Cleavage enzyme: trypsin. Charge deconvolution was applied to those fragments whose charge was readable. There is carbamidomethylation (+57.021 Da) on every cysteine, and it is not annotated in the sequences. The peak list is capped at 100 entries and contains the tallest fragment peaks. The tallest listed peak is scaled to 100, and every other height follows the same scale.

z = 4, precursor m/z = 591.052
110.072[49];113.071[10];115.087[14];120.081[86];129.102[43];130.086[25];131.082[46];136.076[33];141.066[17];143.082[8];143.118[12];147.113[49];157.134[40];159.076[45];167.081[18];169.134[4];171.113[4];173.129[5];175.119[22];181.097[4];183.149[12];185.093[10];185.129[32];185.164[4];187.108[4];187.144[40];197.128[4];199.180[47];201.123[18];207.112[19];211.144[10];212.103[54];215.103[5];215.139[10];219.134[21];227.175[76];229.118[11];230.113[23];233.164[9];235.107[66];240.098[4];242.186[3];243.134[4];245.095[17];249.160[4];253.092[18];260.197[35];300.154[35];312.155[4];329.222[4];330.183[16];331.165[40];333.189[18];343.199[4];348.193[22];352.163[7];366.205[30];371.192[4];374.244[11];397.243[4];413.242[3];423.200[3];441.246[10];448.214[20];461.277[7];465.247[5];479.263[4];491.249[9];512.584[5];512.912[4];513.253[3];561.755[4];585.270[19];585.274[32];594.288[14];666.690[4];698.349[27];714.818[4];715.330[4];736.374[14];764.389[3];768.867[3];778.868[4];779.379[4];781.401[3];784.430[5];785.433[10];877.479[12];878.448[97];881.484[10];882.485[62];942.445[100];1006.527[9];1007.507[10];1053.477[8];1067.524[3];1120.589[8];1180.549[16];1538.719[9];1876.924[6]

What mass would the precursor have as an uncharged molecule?
The m/z less the proton mass (1.00728), all multiplied by 4, is 2360.179 Da.

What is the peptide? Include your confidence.
1. ASAALADLLHDVLEPM[+15.9949]LHDSAR	0.99

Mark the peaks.
942.45: y8 | 878.45: y8-CH4SO | 212.10: b3-H2O | 110.07: imm H | 131.08: a2 | 159.08: b2 | 300.15: int LAD | 585.27: y5 | 230.11: b3 | 175.12: y1 | 448.21: y4 | 333.19: y3 | 141.07: b2-H2O | 1053.48: y9-H2O | 352.16: int HDV | 1876.92: y16 | 512.58: y13(3+) | 465.25: int LHDV | 479.26: int DLLH | 371.19: int ALAD | 343.20: int SAAL | 413.24: int LADL | 423.20: y7(2+)

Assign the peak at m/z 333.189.
Ion: y3. m/z: 333.189. Corresponds to the last 3 residues (SAR), charge 1+.

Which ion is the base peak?
The peak at m/z 942.445 belongs to y8, i.e. the last 8 residues (PMLHDSAR), charge 1+.

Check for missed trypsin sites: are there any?
The peptide contains none.

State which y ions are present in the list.
y1, y3, y4, y5, y7, y8, y13 and y16.